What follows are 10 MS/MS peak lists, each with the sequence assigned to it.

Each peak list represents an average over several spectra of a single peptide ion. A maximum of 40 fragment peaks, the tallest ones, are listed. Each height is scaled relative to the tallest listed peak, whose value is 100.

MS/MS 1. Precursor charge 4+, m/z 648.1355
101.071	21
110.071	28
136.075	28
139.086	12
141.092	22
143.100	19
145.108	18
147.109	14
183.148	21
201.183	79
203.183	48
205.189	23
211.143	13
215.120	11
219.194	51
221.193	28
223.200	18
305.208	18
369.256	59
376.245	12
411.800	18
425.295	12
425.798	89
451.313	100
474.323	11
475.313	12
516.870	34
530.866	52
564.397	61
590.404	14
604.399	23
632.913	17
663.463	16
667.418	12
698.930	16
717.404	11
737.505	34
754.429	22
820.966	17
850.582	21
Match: (itraq8)-K(itraq8)LPLFGC(cam)TDSAQVLK(itraq8) 0.99
Assigned peaks: 101.071 -> imm Q, 183.148 -> internal LP-28, 211.143 -> internal LP, 305.208 -> whole tag, 369.256 -> b1^2, 425.798 -> b2^2, 451.313 -> y1, 474.323 -> b3^2, 530.866 -> b4^2, 564.397 -> y2, 604.399 -> b5^2, 632.913 -> b6^2, 663.463 -> y3, 737.505 -> b1, 820.966 -> b9^2, 850.582 -> b2

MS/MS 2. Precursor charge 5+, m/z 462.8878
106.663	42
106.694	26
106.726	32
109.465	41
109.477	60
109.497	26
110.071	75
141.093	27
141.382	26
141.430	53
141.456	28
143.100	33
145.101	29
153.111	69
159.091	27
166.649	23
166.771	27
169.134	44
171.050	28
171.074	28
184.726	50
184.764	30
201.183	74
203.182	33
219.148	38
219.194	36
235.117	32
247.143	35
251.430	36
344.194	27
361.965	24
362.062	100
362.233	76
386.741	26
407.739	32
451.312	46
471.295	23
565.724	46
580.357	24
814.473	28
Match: (itraq8)-GFK(itraq8)PVFVIPHEK(itraq8) 0.90
Assigned peaks: 110.071 -> imm H, 362.233 -> b1, 407.739 -> y4^2, 451.312 -> y1, 471.295 -> b3^2, 580.357 -> y2, 814.473 -> y4

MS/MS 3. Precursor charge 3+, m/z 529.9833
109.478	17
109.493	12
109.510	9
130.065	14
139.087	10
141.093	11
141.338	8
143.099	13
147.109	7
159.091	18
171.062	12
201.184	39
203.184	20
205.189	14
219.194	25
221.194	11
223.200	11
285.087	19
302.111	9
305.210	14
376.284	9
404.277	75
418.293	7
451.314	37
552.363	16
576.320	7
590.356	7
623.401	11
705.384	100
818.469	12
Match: (itraq8)-VWDLFATK(itraq8) 0.99
Assigned peaks: 159.091 -> imm W, 302.111 -> internal WD, 305.210 -> whole tag, 376.284 -> a1, 404.277 -> b1, 451.314 -> y1, 552.363 -> y2, 590.356 -> b2, 623.401 -> y3, 705.384 -> b3, 818.469 -> b4

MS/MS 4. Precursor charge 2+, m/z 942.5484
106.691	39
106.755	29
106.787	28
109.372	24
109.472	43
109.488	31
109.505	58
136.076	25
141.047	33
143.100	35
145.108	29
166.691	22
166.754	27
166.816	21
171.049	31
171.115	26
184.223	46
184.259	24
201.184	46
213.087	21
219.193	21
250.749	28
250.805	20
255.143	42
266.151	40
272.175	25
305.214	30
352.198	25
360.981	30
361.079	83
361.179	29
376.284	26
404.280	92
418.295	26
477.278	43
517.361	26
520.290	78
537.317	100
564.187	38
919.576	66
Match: (itraq8)-VLGEFDLVGIPPAPR 0.90
Assigned peaks: 255.143 -> y2-17, 266.151 -> internal PPA, 272.175 -> y2, 305.214 -> whole tag, 376.284 -> a1, 404.280 -> b1, 517.361 -> b2, 520.290 -> y5-17, 537.317 -> y5, 919.576 -> y9

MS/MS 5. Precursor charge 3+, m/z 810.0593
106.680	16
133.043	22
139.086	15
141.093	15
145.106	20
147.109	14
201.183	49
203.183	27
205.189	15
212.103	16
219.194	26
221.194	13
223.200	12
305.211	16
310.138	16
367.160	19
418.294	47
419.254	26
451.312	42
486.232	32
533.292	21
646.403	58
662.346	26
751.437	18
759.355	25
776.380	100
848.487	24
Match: (itraq8)-NNENPPDGFMC(cam)PGGWK(itraq8) 0.90
Assigned peaks: 133.043 -> imm C(cam), 212.103 -> internal PGG, 305.211 -> whole tag, 310.138 -> internal PPD, 367.160 -> internal PPDG, 419.254 -> b1, 451.312 -> y1, 533.292 -> b2, 662.346 -> b3, 751.437 -> y4, 759.355 -> b4-17, 776.380 -> b4, 848.487 -> y5

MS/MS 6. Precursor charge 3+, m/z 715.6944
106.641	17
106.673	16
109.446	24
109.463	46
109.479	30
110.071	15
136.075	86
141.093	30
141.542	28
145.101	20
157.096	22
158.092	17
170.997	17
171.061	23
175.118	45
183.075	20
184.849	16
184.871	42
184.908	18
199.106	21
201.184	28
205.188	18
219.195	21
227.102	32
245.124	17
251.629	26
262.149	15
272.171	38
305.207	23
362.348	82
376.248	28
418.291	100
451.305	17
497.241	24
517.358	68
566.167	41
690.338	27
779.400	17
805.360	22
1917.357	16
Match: (itraq8)-LVPEYSM(ox)SLDEEGISR 0.90
Assigned peaks: 136.075 -> imm Y, 158.092 -> y1-17, 175.118 -> y1, 245.124 -> y2-17, 262.149 -> y2, 305.207 -> whole tag, 418.291 -> b1, 517.358 -> b2, 690.338 -> y6, 805.360 -> y7

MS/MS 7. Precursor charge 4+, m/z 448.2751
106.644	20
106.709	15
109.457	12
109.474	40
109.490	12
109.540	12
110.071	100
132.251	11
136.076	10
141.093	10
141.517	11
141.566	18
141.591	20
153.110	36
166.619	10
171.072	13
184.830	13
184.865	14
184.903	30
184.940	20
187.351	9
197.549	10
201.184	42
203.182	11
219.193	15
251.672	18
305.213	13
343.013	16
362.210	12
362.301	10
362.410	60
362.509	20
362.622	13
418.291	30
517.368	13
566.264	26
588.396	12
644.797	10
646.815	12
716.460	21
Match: (itraq8)-IVAQHFLEK(itraq8)P 0.90
Assigned peaks: 110.071 -> imm H, 305.213 -> whole tag, 418.291 -> b1, 517.368 -> b2, 588.396 -> b3, 716.460 -> b4

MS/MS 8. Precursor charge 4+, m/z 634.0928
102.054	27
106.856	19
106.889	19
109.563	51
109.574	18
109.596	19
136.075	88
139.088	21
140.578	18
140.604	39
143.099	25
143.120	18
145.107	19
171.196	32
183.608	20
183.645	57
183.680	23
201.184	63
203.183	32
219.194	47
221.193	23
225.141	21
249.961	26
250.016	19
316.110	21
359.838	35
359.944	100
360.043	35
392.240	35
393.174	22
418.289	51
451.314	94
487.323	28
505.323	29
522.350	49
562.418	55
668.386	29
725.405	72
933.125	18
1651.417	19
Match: (itraq8)-SIYGLTTDEAVVAEEEAK(itraq8) 0.90
Assigned peaks: 102.054 -> imm E, 136.075 -> imm Y, 316.110 -> internal DEA, 392.240 -> b1, 451.314 -> y1, 505.323 -> b2, 522.350 -> y2, 668.386 -> b3, 725.405 -> b4

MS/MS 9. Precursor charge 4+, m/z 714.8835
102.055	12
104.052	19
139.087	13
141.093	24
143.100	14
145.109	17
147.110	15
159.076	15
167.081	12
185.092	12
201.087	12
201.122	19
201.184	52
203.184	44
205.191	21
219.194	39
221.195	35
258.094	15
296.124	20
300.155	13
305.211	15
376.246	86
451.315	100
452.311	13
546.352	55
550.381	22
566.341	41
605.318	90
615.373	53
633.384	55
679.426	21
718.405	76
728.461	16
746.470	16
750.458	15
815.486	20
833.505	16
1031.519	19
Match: (itraq8)-AVASISAGN(deam)DDLIGSMIADAIDK(itraq8) 0.90
Assigned peaks: 104.052 -> imm M, 159.076 -> internal AS, 201.122 -> internal SI, 300.155 -> internal IAD, 305.211 -> whole tag, 376.246 -> b1, 451.315 -> y1, 452.311 -> y1 iso1, 546.352 -> b3, 566.341 -> y2, 615.373 -> b4-18, 633.384 -> b4, 679.426 -> y3, 728.461 -> b5-18, 746.470 -> b5, 750.458 -> y4, 815.486 -> b6-18, 833.505 -> b6

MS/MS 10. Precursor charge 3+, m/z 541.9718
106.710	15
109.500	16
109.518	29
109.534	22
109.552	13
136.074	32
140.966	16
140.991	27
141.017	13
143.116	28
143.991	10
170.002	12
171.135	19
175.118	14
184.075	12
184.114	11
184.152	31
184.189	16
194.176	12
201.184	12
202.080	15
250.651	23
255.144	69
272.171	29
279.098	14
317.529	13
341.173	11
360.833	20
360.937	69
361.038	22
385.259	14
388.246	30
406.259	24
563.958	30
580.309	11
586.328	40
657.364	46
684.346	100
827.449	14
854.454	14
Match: (itraq8)-TYDLGLASNLPR 0.99
Assigned peaks: 136.074 -> imm Y, 175.118 -> y1, 202.080 -> internal SN, 255.144 -> y2-17, 272.171 -> y2, 279.098 -> internal YD, 385.259 -> y3, 406.259 -> b1, 586.328 -> y5, 657.364 -> y6, 684.346 -> b3, 854.454 -> b5

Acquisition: The biological source of the sample is Arabidopsis thaliana. The fragmentation method was HCD.